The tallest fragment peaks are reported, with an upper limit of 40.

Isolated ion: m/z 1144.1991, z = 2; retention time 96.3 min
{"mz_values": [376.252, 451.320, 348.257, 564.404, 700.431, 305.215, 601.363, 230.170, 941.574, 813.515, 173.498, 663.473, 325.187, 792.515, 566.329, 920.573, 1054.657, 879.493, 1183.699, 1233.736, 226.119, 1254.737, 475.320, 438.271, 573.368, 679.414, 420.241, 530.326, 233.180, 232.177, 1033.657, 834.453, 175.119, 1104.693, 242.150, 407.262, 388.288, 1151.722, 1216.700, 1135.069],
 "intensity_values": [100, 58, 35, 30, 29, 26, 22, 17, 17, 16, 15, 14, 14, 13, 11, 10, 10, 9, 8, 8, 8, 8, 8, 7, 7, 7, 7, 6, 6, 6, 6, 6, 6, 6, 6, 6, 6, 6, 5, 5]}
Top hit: [+304.2071]-APGAVLQIEALQEVLK[+304.2071]
ID confidence: 99%
Modified residues: a TMTpro tag on the N-terminus and a TMTpro tag on K16
Error: +1.2 ppm
Cleavages seen: 14 of 15
Precursor neutral mass: 2286.384 Da
Residues whose order the peaks leave open: P2-G3
Explained peaks:
- 226.12: int(PGA)
- 242.15: int(LQ)
- 305.22: whole tag
- 325.19: int(PGAV)
- 348.26: a1
- 376.25: b1
- 438.27: int(PGAVL)
- 451.32: y1
- 530.33: b3
- 564.40: y2
- 566.33: int(PGAVLQ)
- 573.37: a4
- 601.36: b4
- 663.47: y3
- 700.43: b5
- 792.52: y4
- 813.52: b6
- 920.57: y5
- 941.57: b7
- 1033.66: y6
- 1054.66: b8
- 1104.69: y7
- 1183.70: b9
- 1216.70: y8-NH3
- 1233.74: y8
- 1254.74: b10

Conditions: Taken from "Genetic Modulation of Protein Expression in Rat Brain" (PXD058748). The material is from Rattus norvegicus. Recorded for this sample: material: whole brain. The enzyme used for digestion was trypsin. For these measurements the instrument was Orbitrap Fusion and fragmentation was done by HCD.